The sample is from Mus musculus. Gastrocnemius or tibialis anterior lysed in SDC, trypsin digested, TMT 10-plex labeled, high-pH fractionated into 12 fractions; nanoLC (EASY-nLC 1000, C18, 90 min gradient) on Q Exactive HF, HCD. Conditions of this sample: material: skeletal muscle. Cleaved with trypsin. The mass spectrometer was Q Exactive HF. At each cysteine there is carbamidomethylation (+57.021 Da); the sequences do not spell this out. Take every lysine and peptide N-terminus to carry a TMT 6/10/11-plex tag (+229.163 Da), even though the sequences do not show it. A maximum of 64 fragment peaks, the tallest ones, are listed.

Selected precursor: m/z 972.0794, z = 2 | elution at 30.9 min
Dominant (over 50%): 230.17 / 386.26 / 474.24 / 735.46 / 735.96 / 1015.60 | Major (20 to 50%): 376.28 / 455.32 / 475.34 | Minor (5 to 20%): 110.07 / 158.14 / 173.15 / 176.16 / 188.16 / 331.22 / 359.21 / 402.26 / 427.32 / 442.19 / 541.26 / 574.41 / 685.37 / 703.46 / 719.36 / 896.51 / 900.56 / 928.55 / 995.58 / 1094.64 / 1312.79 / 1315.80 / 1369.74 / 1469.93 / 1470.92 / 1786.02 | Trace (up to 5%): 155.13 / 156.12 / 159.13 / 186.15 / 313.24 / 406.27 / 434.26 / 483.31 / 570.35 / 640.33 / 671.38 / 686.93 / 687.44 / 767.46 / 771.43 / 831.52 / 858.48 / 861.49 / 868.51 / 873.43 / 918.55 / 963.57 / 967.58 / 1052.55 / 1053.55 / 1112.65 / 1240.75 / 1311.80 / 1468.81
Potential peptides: {"EDPKPSQEVVK": "secure, 99%"}
Modified residues: only the fixed ones; Monoisotopic mass: 1942.1344 Da; Precursor error: +5.1 ppm; Share of listed intensity explained: 74%; Bond coverage: 10 of 10; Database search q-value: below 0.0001; Residues the ladder does not order: none
Fragment annotation:
m/z 376.28: y1
m/z 475.34: y2
m/z 574.41: y3
m/z 703.46: y4
m/z 831.52: y5
m/z 918.55: y6
m/z 1015.60: y7
m/z 686.93: y8 2+
m/z 1469.93: y9
m/z 735.46: y9 2+
m/z 359.21: b1
m/z 474.24: b2
m/z 928.55: b4
m/z 1369.74: b8
m/z 685.37: b8 2+
m/z 1468.81: b9
m/z 331.22: a1
m/z 900.56: a4
m/z 963.57: prec-NH3 2+
m/z 427.32: int. PK-CO
m/z 442.19: int. PSQE
m/z 455.32: int. PK
m/z 541.26: int. PSQEV
m/z 570.35: int. DPK
m/z 640.33: int. PSQEVV
m/z 767.46: int. PKPSQ
m/z 896.51: int. PKPSQE
m/z 230.17: intact tag
m/z 687.44: y8 2+ M+1
m/z 735.96: y9 2+ M+1
m/z 1470.92: y9 M+1